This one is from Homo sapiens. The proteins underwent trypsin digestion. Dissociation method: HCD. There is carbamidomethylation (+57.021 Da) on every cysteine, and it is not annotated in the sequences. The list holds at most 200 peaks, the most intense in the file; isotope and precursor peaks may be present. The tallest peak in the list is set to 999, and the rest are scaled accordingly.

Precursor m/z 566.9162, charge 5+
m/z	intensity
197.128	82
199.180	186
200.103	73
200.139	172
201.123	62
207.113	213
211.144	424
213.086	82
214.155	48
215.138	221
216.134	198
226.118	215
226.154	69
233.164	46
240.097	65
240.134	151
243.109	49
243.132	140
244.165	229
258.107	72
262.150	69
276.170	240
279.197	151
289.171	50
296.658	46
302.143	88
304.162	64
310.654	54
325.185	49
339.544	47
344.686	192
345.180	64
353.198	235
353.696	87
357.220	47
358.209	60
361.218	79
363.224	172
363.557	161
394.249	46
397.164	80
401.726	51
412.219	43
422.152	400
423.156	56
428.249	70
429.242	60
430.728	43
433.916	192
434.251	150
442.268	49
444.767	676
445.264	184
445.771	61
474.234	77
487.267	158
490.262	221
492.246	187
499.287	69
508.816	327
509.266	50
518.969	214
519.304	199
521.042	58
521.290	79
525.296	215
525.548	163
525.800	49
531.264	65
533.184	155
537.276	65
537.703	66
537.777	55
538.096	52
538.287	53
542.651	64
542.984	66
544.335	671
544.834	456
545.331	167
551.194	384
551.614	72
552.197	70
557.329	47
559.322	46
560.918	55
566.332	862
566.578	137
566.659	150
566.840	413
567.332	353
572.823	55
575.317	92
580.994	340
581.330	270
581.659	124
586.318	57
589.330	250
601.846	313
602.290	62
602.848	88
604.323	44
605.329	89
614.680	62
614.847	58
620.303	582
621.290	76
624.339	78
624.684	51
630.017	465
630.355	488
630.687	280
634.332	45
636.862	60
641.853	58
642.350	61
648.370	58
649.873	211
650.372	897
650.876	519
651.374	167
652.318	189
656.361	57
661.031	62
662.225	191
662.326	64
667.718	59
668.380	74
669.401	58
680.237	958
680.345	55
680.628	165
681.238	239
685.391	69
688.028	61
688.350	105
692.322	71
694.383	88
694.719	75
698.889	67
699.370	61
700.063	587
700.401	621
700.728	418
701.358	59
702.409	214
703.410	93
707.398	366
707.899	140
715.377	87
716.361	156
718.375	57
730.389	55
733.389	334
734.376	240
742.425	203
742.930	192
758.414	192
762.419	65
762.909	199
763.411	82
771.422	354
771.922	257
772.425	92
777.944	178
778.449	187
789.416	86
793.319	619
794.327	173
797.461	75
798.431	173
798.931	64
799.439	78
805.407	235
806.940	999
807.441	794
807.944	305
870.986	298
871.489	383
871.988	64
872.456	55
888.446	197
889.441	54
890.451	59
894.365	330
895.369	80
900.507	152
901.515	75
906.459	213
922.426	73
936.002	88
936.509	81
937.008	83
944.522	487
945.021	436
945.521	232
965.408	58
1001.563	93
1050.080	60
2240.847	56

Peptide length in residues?
It contains 24 residues.

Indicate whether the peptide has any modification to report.
No, there is none to report.

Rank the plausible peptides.
FSKEQLPIFKAQNPDAKTTELIRR
Conf.: firm, 99%

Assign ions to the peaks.
internal-AQ 200.103, internal-KA 200.139, a2 207.113, internal-LP 211.144, internal-PD 213.086, internal-EL-28 215.138, internal-SK 216.134, internal-EQ-18 240.097, internal-QN 243.109, internal-EL 243.132, internal-EQ 258.107, internal-FK 276.170, y4(2+) 279.197, b5-17(2+) 302.143, b5(2+) 310.654, y8(3+) 339.544, y9(3+) 363.224, y9(3+) 13C 363.557, internal-PDAK 412.219, y11(3+) 433.916, y11(3+) 13C 434.251, y7(2+) 444.767, b4-18 474.234, b4 492.246, internal-KEQL 499.287, y8(2+) 508.816, y9(2+) 544.335, y9(2+) 13C 544.834, y9(2+) 13C2 545.331, y15(3+) 580.994, y15(3+) 13C 581.330, y15(3+) 13C2 581.659, y10(2+) 601.846, b5-18 602.290, b5 620.303, y16(3+) 630.017, y16(3+) 13C 630.355, y16(3+) 13C2 630.687, y11-17(2+) 641.853, y11-17(2+) 13C 642.350, y11(2+) 650.372, y11(2+) 13C 650.876, y11(2+) 13C2 651.374, y17(3+) 667.718, y5-17 669.401, y18(3+) 700.063, y18(3+) 13C 700.401, y12(2+) 707.398, y12(2+) 13C 707.899, b6-18 715.377, b6-17 716.361, b6 733.389, y13-18(2+) 762.419, y13-17(2+) 762.909, y13-17(2+) 13C 763.411, y13(2+) 771.422, y13(2+) 13C 771.922, y13(2+) 13C2 772.425, y14-17(2+) 798.431, y14-17(2+) 13C 798.931, y14-17(2+) 13C2 799.439, y14(2+) 806.940, y14(2+) 13C 807.441, y14(2+) 13C2 807.944, y15(2+) 870.986, y7-17 871.489, b15(2+) 872.456, y16-17(2+) 936.002, y16-17(2+) 13C 936.509, y16-17(2+) 13C2 937.008, y16(2+) 944.522, y16(2+) 13C 945.021, y16(2+) 13C2 945.521

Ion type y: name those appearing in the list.
y4, y7, y8, y9, y10, y11, y12, y13, y14, y15, y16, y17 and y18.

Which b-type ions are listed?
b4, b5, b6 and b15.